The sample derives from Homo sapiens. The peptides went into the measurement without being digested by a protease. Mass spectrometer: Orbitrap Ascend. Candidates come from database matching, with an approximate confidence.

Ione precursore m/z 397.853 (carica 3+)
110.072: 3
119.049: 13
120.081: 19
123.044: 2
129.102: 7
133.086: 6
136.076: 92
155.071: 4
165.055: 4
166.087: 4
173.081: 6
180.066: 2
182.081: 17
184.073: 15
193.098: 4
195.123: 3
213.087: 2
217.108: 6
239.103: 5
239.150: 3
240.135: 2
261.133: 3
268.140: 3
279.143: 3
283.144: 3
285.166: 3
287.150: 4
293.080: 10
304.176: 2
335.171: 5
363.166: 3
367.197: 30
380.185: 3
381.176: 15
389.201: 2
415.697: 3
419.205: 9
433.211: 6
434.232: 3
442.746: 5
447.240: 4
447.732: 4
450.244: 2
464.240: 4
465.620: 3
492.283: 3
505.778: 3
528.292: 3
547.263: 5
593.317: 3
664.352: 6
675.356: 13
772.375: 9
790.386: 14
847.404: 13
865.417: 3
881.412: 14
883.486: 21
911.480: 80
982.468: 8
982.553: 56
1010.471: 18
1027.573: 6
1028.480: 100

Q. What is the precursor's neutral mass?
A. Evaluating 3 × (m/z − 1.00728) gives 1190.537 Da.

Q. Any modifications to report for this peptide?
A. No, none to report.

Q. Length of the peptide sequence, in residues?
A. It contains 9 residues.

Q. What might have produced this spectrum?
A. YFRDQKDGY (95%)

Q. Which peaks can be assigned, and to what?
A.
mz,ion
1028.48,y8
136.08,immonium Y
120.08,immonium F
1010.47,b8
182.08,y1
881.41,y7
419.21,int. FRD
547.26,int. FRDQ
239.10,y2
283.14,a2
528.29,int. RDQK

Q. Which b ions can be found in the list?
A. b8.

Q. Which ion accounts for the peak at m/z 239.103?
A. m/z: 239.103 | Ion: y2 | Description: the last 2 residues (GY), charge 1+

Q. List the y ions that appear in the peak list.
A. y1, y2, y7 and y8.

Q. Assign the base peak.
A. m/z 1028.480 corresponds to y8, i.e. the last 8 residues (FRDQKDGY), charge 1+.